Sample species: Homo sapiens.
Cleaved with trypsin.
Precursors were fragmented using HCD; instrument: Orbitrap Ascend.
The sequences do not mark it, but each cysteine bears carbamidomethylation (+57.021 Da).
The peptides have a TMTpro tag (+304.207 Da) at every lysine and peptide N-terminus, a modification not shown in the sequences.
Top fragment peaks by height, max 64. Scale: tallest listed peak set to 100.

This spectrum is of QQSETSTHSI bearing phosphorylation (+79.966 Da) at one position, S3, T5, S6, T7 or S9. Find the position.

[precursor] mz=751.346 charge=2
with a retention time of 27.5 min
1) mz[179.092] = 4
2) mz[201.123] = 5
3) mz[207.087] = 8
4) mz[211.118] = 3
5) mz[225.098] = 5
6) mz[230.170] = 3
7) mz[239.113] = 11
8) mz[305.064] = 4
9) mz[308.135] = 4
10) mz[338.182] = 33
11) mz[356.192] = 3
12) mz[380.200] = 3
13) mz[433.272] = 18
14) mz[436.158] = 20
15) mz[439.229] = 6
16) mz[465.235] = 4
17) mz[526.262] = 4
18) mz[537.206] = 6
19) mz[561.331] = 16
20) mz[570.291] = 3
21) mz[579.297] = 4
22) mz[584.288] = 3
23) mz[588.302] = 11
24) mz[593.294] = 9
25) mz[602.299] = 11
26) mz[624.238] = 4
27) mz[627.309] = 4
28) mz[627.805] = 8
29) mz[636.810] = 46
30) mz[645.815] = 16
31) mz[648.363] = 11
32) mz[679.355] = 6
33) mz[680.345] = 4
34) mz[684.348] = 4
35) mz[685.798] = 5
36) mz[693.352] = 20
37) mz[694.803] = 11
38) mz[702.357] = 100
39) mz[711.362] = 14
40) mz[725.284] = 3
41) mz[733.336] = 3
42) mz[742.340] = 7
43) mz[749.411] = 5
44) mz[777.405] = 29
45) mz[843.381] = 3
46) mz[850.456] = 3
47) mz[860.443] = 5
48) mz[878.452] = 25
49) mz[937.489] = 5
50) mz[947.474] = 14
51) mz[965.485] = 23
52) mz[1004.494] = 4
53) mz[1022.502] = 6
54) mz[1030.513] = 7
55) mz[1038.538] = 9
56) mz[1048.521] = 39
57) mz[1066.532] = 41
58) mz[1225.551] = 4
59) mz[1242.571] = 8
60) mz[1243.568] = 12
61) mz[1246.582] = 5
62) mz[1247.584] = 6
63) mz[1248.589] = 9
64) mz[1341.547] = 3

The observation of y3 at 436.158, b8^2 at 602.299 and b7 at 1066.532 is consistent with S9 and inconsistent with T7. It is S9, and not S6, that fits y3 at 436.158, b6 at 965.485 and b7 at 1066.532. Checked against b5 at 878.452, b6 at 965.485 and b7 at 1066.532: S9 fits, no fit for T5. Answer: S9 (QQSETSTHS[Phospho]I).

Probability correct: 95%
Peak assignments:
y3: 436.158
y4: 537.206
y5: 624.238
y6: 725.284
b1: 433.272
b2: 561.331
b3: 648.363
b4: 777.405
b5: 878.452
b6: 965.485
b7: 1066.532
b8^2: 602.299
b9^2: 685.798
y2-H3PO4: 201.123
y3-H3PO4: 338.182
y4-H3PO4: 439.229
y5-H3PO4: 526.262
y6-H3PO4: 627.309
y8-H3PO4: 843.381
b5-H2O: 860.443
b6-H2O: 947.474
b7-H2O: 1048.521
b8-H2O^2: 593.294
b9-H3PO4^2: 636.810
a4: 749.411
a5: 850.456
a6: 937.489
a7: 1038.538
p-H3PO4^2: 702.357
p-H2O^2: 742.340
TH-CO internal: 211.118
TH internal: 239.113
HS[Phospho] internal: 305.064